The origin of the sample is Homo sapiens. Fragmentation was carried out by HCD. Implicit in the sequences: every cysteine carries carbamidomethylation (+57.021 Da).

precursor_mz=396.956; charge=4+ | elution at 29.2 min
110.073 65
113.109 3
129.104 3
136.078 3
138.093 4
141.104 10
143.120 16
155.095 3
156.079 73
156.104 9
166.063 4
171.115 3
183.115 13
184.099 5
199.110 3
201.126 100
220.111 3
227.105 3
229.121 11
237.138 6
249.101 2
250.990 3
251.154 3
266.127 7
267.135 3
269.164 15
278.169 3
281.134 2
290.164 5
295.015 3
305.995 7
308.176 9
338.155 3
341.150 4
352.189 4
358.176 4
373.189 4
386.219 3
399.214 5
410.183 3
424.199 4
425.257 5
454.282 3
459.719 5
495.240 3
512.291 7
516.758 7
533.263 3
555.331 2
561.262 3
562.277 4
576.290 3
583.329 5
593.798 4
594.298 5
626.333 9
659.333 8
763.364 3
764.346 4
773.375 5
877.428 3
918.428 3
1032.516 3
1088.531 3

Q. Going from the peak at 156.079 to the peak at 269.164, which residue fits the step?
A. They sit 113.085 apart, and that matches leucine or isoleucine (L/I) (residue mass 113.084).

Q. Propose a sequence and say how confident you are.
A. DLAVHQTGHNSGVIH
Estimated confidence: very high, 99%
Alternative assignments: nothing close

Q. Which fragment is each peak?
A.
110.073: imm H
143.120: internal-AV-CO
156.079: y1
171.115: internal-AV
201.126: a2
229.121: b2
237.138: internal-VH
251.154: y2-H2O
266.127: internal-HQ
269.164: y2
308.176: internal-AVH
358.176: internal-NSGV
410.183: internal-TGHN
424.199: internal-HQTG
425.257: y4
512.291: y5
516.758: y10-NH3^2+
593.798: y11^2+
594.298: y11^2+ isotope
626.333: y6

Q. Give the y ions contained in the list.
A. y1, y2, y4, y5, y6 and y11.

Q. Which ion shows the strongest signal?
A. For m/z 201.126, the assignment is a2: the first 2 residues (DL), charge 1+, minus CO.